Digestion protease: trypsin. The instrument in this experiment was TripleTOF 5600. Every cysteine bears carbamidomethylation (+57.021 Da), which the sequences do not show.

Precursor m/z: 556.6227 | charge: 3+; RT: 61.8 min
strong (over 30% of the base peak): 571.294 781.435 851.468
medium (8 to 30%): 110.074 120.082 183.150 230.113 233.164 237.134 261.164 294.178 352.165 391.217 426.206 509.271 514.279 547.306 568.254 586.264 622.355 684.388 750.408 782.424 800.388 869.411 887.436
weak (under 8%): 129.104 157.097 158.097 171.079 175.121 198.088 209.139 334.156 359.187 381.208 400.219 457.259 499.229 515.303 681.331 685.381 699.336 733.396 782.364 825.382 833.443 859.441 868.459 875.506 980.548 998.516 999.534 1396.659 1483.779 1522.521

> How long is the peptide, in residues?
A total of 17 residues.

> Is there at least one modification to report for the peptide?
No, none to report.

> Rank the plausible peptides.
HVDFSLTSPLGGGPAGR
Probability correct: 0.99

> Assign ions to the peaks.
y1 +R = 175.121, y5 = 457.259, y6 +G = 514.279, y7 +G = 571.294, y8 +L = 684.388, y9 +P = 781.435, y9^2 = 391.217, y10 +S = 868.459, b2 +HV = 237.134, b3 +D = 352.165, b4 +F = 499.229, b5 +S = 586.264, b6 +L = 699.336, b7 +T = 800.388, b8 +S = 887.436, b3-H2O = 334.156, b5-H2O = 568.254, b6-H2O = 681.331, b8-H2O = 869.411, a2 = 209.139, imm(H) = 110.074, imm(F) = 120.082

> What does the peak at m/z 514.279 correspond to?
The ion at m/z 514.279 is y6, corresponding to the last 6 residues (GGPAGR), charge 1+.

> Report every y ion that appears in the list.
y1, y5, y6, y7, y8, y9 and y10.

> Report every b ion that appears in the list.
b2, b3, b4, b5, b6, b7 and b8.